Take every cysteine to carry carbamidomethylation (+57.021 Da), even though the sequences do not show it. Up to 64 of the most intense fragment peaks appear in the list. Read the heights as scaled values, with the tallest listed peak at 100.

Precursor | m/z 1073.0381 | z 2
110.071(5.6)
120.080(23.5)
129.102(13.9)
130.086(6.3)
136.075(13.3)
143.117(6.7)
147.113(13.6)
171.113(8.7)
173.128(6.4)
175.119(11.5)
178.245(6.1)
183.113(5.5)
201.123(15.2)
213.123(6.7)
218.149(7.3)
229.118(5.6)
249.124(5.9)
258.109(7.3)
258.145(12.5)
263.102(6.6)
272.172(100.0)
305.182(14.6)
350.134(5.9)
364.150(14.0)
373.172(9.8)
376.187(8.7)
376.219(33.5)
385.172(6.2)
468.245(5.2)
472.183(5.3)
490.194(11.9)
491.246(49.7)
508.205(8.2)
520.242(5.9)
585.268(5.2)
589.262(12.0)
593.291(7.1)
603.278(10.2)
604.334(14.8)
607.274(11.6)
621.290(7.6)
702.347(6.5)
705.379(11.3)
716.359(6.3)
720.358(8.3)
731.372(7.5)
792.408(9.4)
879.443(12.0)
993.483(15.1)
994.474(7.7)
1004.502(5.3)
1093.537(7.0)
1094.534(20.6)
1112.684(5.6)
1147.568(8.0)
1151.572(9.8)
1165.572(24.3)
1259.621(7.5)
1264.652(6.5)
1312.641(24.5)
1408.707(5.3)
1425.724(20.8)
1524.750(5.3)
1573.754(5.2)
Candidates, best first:
  VTFDSGILFATNSSTLN[Deamidated]ASAK (very strong, 98%)
Backbone bonds with an ion: 16 of 20 | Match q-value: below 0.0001 | Precursor neutral mass: 2144.062 Da
Peaks accounted for: F immonium 120.080; y1-H2O 129.102; y1-NH3 130.086; int GI-CO 143.117; y1 147.113; int GI 171.113; a2 173.128; b2-H2O 183.113; b2 201.123; y2 218.149; int LN[Deamidated] 229.118; int TF 249.124; int SGI 258.145; int FD 263.102; y3 305.182; int FDS 350.134; int TFD 364.150; int DSGI 373.172; y4 376.219; y5 491.246; b6-H2O 589.262; y6 604.334; b6 607.274; b7-H2O 702.347; y7 705.379; b7 720.358; y8 792.408; y9 879.443; y10 993.483; y11 1094.534; y12-H2O 1147.568; y12 1165.572; y13 1312.641; y14-NH3 1408.707; y14 1425.724

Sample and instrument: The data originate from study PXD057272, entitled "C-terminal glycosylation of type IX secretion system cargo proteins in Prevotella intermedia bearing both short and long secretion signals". Sample from Prevotella intermedia ATCC 25611 = DSM 20706. Sample conditions: strain: ATCC 25611; medium: brain-heart infusion and tryptic soy broth with hemin, vitamin K and cysteine; time: 24 h growth. Digestion protease: trypsin. Instrument: Orbitrap Fusion Lumos.